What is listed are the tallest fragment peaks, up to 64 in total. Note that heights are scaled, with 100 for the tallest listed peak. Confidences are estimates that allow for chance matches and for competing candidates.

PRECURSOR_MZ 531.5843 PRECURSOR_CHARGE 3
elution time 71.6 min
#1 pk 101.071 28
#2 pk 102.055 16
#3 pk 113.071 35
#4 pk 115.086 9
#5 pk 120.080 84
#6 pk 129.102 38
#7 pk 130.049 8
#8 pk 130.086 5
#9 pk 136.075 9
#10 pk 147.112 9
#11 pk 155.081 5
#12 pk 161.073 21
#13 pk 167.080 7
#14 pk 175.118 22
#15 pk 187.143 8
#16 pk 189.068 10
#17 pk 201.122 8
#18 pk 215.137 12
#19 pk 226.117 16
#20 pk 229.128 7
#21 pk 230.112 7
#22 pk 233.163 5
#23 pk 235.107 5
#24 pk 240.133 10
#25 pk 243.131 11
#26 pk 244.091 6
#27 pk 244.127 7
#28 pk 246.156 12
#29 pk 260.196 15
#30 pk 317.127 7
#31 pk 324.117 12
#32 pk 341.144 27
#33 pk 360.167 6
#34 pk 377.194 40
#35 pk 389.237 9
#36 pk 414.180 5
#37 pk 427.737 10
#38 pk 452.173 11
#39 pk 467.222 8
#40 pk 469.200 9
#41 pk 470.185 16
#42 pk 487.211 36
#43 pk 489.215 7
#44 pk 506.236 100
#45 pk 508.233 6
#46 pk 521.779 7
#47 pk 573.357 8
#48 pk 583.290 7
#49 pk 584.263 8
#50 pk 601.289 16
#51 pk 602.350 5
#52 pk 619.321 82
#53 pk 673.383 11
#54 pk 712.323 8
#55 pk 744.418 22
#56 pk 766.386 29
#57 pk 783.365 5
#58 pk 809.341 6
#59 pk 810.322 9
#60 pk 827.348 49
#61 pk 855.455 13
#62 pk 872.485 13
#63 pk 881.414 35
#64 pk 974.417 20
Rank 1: KDNEPQDFLEMAR, probability 0.99
Modifications: none
Cleavages seen: 10 of 12
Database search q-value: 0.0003
Protein match: Uncharacterized protein (GXM18_17665, A0ABX6JCX1)
Organism: Blautia producta
Observed mass: 1591.731 Da
Fragment annotation:
- 506.236: y4+
- 120.080: Imm-F
- 619.321: y5+
- 827.348: b7+
- 377.194: y3+
- 487.211: b4+
- 881.414: y7+
- 766.386: y6+
- 101.071: Imm-Q
- 341.144: b3-NH3+
- 175.118: y1+
- 974.417: b8+
- 470.185: b4-NH3+
- 226.117: b2-H2O+
- 102.055: Imm-E
- 246.156: y2+
- 215.137: int. LE-CO
- 243.131: int. LE
- 810.322: b7-NH3+
- 469.200: b4-H2O+
- 584.263: b5+
- 712.323: b6+
- 229.128: y2-NH3+
- 244.127: b2+
- 360.167: y3-NH3+
- 244.091: int. NE
- 809.341: b7-H2O+
- 235.107: b4-H2O++
- 414.180: b7++
Likely co-fragmented peptide: GMQAANVEKL, 2+, precursor 530.77. Ions: b2+ 189.068, y2+ 260.196, b3+ 317.127, y3+ 389.237, y5+ 602.350, y6+ 673.383, y7+ 744.418

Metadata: The specimen is from Blautia producta ATCC 27340 = DSM 2950. Sample conditions: strain: DSM 2950; genome: CP039126; material: cells; time: exponential phase; medium: YCFA; extract: low-molecular-weight fraction, basic depletion (ACN/TEAB). Enzyme: trypsin. The fragments were produced by HCD.